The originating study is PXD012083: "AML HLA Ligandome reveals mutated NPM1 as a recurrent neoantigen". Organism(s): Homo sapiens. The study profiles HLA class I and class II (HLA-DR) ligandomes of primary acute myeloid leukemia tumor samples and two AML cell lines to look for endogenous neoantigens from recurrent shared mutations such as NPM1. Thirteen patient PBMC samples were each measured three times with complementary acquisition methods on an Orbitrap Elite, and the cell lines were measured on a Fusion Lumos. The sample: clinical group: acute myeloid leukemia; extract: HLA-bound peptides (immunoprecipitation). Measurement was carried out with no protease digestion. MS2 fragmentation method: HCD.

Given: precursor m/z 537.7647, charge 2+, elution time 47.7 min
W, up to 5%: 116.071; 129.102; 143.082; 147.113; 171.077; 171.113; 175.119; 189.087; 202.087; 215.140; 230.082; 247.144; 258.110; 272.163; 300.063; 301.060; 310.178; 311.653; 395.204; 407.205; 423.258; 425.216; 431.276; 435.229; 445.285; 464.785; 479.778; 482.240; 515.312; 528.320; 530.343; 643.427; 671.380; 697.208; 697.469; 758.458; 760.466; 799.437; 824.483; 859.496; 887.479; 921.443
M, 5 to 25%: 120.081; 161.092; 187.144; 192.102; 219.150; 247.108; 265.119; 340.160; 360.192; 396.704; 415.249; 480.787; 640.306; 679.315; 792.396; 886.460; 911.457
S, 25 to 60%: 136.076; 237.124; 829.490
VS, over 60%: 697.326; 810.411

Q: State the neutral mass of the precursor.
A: That works out to 1073.515 Da: (m/z − 1.00728) × 2.

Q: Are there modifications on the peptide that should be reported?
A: No, there is none to report.

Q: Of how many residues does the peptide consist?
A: Residue count: 10.

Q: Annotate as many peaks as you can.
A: 175.119 y1 +R | 395.204 y3 +YG | 482.240 y4 +S | 640.306 y6 +TG | 697.326 y7 +G | 810.411 y8 +I | 911.457 y9 +T | 265.119 b2 +YT | 435.229 b4 +IG | 311.653 y6-H2O^2 | 679.315 y7-H2O | 340.160 y7-H2O^2 | 792.396 y8-H2O | 396.704 y8-H2O^2 | 247.108 b2-H2O | 360.192 b3-H2O | 237.124 a2 | 171.113 int IG | 187.144 int TI-CO | 215.140 int TI | 272.163 int TIG | 136.076 Y immonium

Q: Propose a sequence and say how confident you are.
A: YTIGTGSYGR
How sure: confident, 99%